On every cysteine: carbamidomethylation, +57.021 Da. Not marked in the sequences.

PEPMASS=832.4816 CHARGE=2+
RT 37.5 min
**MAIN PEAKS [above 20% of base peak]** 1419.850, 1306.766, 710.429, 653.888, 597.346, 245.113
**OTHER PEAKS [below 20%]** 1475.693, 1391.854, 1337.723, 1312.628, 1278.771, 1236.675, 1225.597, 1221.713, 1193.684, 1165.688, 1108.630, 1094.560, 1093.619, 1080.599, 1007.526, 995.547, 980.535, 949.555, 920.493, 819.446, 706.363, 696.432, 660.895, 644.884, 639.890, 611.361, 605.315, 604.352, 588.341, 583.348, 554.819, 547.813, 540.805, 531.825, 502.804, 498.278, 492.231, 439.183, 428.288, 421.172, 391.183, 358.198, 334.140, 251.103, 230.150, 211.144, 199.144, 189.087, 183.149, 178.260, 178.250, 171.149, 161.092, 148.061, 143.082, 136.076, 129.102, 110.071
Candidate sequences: {"VVKTHLRDMIILPE": 0.99}
Mods: none
Precursor mass error: -0.3 ppm
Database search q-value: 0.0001
Protein: Small ribosomal subunit protein uS19 (RPS15, P62841)
Protein positions: 75-88
Organism: Homo sapiens
Order not shown by the fragments: H5-D8
Annotated peaks:
m/z 110.07: H immonium
m/z 148.06: y1
m/z 171.15: a2
m/z 183.15: int(LP-28)
m/z 199.14: b2
m/z 211.14: int(LP)
m/z 230.15: int(KT)
m/z 245.11: y2
m/z 358.20: y3
m/z 428.29: b4
m/z 540.81: b9(2+)
m/z 588.34: b10-18(2+)
m/z 597.35: b10(2+)
m/z 644.88: b11-18(2+)
m/z 653.89: b11(2+)
m/z 710.43: b12(2+)
m/z 949.56: b8
m/z 1080.60: b9
m/z 1165.69: a10
m/z 1193.68: b10
m/z 1236.68: y10
m/z 1278.77: a11
m/z 1306.77: b11
m/z 1337.72: y11
m/z 1391.85: a12
m/z 1419.85: b12

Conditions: The sample derives from Homo sapiens. The study examines how ACAD10 and ACAD11 metabolize 4-hydroxy fatty acids and how ACAD10 is internally cleaved during maturation. This dataset contains proteomic analysis of HA-tagged ACAD10 pulled down from HepG2 cells, used to map the internal cleavage site of ACAD10 by searching with trypsin or GluC (semi-specific) digestion settings. Sample conditions: material: cell lysate affinity pull-down; extract: anti-HA pull-down. The proteins had been digested by Glu-C. MS instrument: Orbitrap Fusion Lumos | fragmentation: HCD.